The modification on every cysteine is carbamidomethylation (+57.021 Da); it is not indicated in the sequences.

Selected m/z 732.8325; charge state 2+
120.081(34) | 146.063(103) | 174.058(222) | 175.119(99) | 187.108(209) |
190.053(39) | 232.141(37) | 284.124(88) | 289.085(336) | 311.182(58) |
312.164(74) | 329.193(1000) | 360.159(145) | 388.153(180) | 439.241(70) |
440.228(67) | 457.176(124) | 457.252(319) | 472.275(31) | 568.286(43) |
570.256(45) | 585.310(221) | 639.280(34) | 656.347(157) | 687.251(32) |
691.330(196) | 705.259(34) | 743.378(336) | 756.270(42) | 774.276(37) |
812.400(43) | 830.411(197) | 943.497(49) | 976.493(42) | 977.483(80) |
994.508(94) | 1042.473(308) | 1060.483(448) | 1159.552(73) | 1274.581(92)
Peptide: M(ox)DVCLSSAQQPGR
Match confidence: 99%
Lower-ranked matches: n/a
Formula: C57H97N19O22S2 | Precursor mass error: +0.5 ppm | Share of listed intensity explained: 47% | Backbone bonds with an ion: 9 of 12 | Protein: Protein-lysine methyltransferase METTL21C (METTL21C, Q5VZV1) | Position in protein: 1-13 | Taxon: Homo sapiens | Stretches of unproven order: M1-C4
Identified fragments:
y1 175.119
y2 232.141
y3-H2O 311.182
y3-NH3 312.164
y3 329.193
y4-H2O 439.241
y4-NH3 440.228
y4 457.252
y5-NH3 568.286
y5 585.310
y6 656.347
y7 743.378
y8-H2O 812.400
y8 830.411
y9 943.497

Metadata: The sample material stems from Homo sapiens. Enzymatic digestion was performed using trypsin. Fragmentation was done with HCD.